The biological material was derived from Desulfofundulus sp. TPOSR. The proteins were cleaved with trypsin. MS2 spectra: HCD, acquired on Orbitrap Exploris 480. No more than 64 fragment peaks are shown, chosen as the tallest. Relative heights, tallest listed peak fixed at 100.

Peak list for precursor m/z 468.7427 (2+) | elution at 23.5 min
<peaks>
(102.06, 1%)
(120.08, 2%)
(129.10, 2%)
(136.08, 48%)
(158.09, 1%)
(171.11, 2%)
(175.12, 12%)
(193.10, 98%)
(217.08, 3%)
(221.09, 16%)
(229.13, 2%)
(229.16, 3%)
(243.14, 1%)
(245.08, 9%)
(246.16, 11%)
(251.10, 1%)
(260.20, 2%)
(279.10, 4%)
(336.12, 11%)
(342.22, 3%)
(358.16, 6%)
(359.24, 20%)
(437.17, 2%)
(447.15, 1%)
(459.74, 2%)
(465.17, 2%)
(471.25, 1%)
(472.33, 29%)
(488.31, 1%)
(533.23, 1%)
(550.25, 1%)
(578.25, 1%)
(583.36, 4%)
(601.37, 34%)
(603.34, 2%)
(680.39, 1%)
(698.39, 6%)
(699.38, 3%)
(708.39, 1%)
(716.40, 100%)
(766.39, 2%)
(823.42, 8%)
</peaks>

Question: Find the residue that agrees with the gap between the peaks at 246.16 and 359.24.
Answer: Gap: 113.08 | Match: leucine or isoleucine (L/I) | Residue mass: 113.08

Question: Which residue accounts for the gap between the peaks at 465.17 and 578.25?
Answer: Peak-to-peak difference 113.08; matches leucine or isoleucine (L/I), residue mass 113.08.

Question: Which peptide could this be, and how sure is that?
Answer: {"GYDELLAR": 0.90}

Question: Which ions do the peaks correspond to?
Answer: immonium E 102.06, immonium Y 136.08, y1-NH3 158.09, y1 175.12, a2 193.10, int(DE-CO) 217.08, b2 221.09, y2-NH3 229.13, int(EL) 243.14, int(DE) 245.08, y2 246.16, int(YD-CO) 251.10, int(YD) 279.10, b3 336.12, y3-NH3 342.22, int(DEL) 358.16, y3 359.24, a4 437.17, b4-H2O 447.15, precursor-H2O++ 459.74, b4 465.17, int(DELL) 471.25, y4 472.33, a5 550.25, b5 578.25, y5-H2O 583.36, y5 601.37, y6-H2O 698.39, y6 716.40

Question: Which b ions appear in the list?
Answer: b2, b3, b4 and b5.

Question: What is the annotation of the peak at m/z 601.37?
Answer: At m/z 601.37: y5, corresponding to the last 5 residues (ELLAR), charge 1+.